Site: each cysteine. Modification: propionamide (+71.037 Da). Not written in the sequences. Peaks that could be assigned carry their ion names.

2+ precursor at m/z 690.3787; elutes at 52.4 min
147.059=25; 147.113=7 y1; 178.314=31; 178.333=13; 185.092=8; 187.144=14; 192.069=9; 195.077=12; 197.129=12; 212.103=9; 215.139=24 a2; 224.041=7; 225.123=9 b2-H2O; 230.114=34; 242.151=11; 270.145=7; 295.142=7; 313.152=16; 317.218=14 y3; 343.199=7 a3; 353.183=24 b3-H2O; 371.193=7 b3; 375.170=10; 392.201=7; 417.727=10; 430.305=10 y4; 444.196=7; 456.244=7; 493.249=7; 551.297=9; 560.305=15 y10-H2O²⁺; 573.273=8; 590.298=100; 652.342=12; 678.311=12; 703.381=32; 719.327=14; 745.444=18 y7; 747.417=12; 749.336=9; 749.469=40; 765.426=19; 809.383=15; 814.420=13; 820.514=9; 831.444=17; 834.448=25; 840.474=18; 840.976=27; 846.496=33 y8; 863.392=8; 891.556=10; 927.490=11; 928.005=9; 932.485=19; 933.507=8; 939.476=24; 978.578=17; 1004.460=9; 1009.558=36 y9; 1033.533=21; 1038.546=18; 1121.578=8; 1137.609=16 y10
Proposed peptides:
1. ELQYTSEVLGLK | 0.99
PTMs: none
Mass error: +6.1 ppm
Bond coverage: 7 of 11
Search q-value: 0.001
Neutral mass: 1378.743 Da
Stretches of unproven order: E1-L2, S6-V8, G10-L11
Likely interfering peptide: TQLAHTLCVTTQLPTNMK, 3+, precursor 691.03. Ions: 230.114 b2, 551.297 b5, 590.298 y5, 652.342 b6, 703.381 y6, 765.426 b7, 831.444 y7, 932.485 y8, 939.476 b8, 1033.533 y9, 1038.546 b9

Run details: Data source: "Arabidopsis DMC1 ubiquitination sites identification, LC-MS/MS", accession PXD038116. The study asks how the meiotic recombinase DMC1 of Arabidopsis is ubiquitinated and degraded. Recombinant DMC1 expressed in and purified from E. coli was ubiquitinated in vitro and analysed by LC-MS/MS to map ubiquitinated lysines. The sample: organism: Arabidopsis thaliana; material: recombinant DMC1 protein purified from Escherichia coli; treatment: in vitro ubiquitination assay. Proteins were cut into peptides with trypsin. Source instrument: Orbitrap Fusion Lumos.